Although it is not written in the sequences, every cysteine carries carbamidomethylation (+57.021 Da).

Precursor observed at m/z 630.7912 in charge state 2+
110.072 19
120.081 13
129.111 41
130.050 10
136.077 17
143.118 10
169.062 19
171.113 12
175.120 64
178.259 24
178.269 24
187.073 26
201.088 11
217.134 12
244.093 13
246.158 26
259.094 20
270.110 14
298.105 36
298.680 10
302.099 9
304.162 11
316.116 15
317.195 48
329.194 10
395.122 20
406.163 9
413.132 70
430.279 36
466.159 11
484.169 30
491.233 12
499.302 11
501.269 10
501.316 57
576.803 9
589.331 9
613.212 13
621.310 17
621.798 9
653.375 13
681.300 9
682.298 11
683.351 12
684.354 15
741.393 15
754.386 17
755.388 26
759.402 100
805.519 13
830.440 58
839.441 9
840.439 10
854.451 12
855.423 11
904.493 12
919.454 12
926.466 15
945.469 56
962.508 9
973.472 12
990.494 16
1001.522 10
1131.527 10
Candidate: EGEDAEEALAAR
Certainty: high
Modified residues: none
Theoretical neutral mass: 1259.5630 Da
Error: +3.9 ppm
Protein match: Hypothetical conserved protein (RHE_CH01447, Q2KA86)
Protein positions: 120-131
Taxon: Rhizobium etli
Order taken from the database: none
Identified fragments: 759.402 y7, 413.132 b4-H2O, 175.120 y1, 830.440 y8, 501.316 y5, 945.469 y9, 317.195 y3, 298.105 b3-H2O, 430.279 y4, 484.169 b5-H2O, 246.158 y2, 187.073 b2, 259.094 EE internal, 169.062 b2-H2O, 316.116 b3, 741.393 y7-H2O, 613.212 b6-H2O, 201.088 AE internal, 1131.527 y11, 302.099 GED internal

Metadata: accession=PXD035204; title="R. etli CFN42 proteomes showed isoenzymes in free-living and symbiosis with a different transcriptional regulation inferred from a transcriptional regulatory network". This sample is of Rhizobium etli CFN 42 origin. The sample: strain: CFN42; material: bacteroids from root nodules; setting: symbiosis with Phaseolus vulgaris; time: 18 days post-inoculation. Protease: trypsin. Mass spectrometer: LTQ. Fragmentation method: HCD.